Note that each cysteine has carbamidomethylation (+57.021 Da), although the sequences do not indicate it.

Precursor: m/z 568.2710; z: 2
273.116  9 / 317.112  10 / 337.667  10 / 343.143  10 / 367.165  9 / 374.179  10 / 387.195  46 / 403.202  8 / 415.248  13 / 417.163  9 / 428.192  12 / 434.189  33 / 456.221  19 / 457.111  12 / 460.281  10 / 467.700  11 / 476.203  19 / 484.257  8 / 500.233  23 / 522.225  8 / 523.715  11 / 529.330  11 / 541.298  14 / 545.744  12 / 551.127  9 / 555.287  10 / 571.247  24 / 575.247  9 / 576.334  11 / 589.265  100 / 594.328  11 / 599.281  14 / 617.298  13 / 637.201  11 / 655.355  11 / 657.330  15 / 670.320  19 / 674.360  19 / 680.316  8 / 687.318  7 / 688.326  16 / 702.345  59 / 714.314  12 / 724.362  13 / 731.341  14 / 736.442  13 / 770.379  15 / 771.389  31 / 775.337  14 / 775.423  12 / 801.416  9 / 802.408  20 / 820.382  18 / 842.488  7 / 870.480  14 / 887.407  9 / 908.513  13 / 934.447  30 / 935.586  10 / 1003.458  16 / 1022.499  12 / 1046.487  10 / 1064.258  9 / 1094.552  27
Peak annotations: 434.189 y4, 387.195 b4, 589.265 b5, 702.345 b6, 801.416 b7, 1003.458 b9, 317.112 y3-18, 417.163 y4-17, 731.341 y6-18, 1046.487 y9-18, 571.247 b5-18
Best match: ALDSW(ox)IVSDN, 0.55
Observed mass: 1134.527 Da

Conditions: Biological source: Phytophthora nicotianae. The sample: material: zoospore flagella membrane fraction; time: zoospore stage; medium: V8 liquid medium, then 2% water agar for 7 days, zoospores released in water; extract: membrane-enriched (Mem-PER), SDS-PAGE gel band in-gel tryptic digest. Proteins were proteolysed with trypsin. Mass spectrometer used: timsTOF Pro.